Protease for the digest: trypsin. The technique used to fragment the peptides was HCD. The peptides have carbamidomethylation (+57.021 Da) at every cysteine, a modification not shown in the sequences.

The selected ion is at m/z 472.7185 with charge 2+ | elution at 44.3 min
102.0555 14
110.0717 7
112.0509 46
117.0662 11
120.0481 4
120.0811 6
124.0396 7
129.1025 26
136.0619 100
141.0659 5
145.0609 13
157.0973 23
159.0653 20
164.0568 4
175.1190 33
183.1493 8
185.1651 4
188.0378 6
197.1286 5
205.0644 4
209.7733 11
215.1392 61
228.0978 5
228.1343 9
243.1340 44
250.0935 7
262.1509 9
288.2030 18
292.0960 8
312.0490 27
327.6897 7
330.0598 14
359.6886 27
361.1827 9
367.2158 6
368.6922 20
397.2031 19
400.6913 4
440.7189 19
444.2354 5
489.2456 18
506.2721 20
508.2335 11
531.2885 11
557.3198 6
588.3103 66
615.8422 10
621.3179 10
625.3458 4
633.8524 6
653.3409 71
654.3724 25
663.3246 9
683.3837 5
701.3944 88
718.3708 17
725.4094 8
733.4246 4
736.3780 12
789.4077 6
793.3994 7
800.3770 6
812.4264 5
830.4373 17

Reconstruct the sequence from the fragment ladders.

Precursor m/z 472.7185 at 2+ works out to 943.422 Da neutral mass.

y ladder, read from the C-terminal end, beginning with water plus a proton (19.018):
y1 175.1190: +156.1012 = R
y2 288.2030: +113.0840 = L/I
y ion 506.2721: +218.0691 = possibly A + M(+15.99), or M + S
y ion 653.3409: +147.0688 = F
y ion 800.3770: +147.0361 = M(+15.99)
Spacing between the final y ion and MH+: 144.05 = possibly G + S

b series, read from the N-terminus, starting from a proton (1.007):
b2 145.0609: +144.0536 = possibly G + S
b3 292.0960: +147.0351 = M(+15.99)

Putting the steps together: [144.0536]M(ox)F[218.0691]LR. This is not a full sequence. L is written for L/I.

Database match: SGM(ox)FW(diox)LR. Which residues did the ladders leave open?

The gap of 144.0536 is SG, calculated 144.053.
The gap of 218.0691 is W(diox), calculated 218.069.
Peptide mass: 943.422 Da (calculated).

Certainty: 90%
Peak identities: 117.0662 a2, 120.0811 F immonium, 145.0609 b2, 175.1190 y1, 228.0978 b3-64, 288.2030 y2, 292.0960 b3, 368.6922 y5-64^2, 400.6913 y5^2, 440.7189 p-64^2, 489.2456 y3-17, 506.2721 y3, 653.3409 y4, 736.3780 y5-64, 793.3994 y6-64, 800.3770 y5